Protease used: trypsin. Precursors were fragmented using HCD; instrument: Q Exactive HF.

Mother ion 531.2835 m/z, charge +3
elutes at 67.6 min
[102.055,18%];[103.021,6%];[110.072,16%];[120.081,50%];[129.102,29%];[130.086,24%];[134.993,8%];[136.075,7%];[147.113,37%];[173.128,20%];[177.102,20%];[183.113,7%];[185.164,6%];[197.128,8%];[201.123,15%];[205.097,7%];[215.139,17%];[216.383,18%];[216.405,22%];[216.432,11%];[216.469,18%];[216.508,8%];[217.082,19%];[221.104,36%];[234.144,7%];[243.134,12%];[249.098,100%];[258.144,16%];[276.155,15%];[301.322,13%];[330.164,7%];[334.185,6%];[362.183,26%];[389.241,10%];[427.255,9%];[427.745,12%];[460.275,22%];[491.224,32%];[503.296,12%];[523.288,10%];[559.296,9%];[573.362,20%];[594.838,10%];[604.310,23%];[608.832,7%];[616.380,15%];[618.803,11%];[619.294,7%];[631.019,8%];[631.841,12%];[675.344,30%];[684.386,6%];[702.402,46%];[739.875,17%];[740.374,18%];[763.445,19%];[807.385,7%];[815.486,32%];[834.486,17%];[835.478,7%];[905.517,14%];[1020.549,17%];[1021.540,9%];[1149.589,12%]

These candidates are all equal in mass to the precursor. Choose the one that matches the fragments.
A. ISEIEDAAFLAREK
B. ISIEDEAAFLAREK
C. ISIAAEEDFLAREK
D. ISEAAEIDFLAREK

Answer: A
Looking at matched b and y ions, we get 13 for A, 10 for B, 8 for C and 9 for D.

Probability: 99%
Peak assignments:
* 102.055 = immonium E
* 120.081 = immonium F
* 129.102 = y1-H2O
* 130.086 = y1-NH3
* 147.113 = y1
* 173.128 = a2
* 183.113 = b2-H2O
* 201.123 = b2
* 258.144 = y2-H2O
* 276.155 = y2
* 330.164 = b3
* 503.296 = y4
* 616.380 = y5
* 631.841 = y11++
* 739.875 = y13++
* 740.374 = y13++ iso1
* 763.445 = y6
* 834.486 = y7
* 905.517 = y8
* 1020.549 = y9
* 1149.589 = y10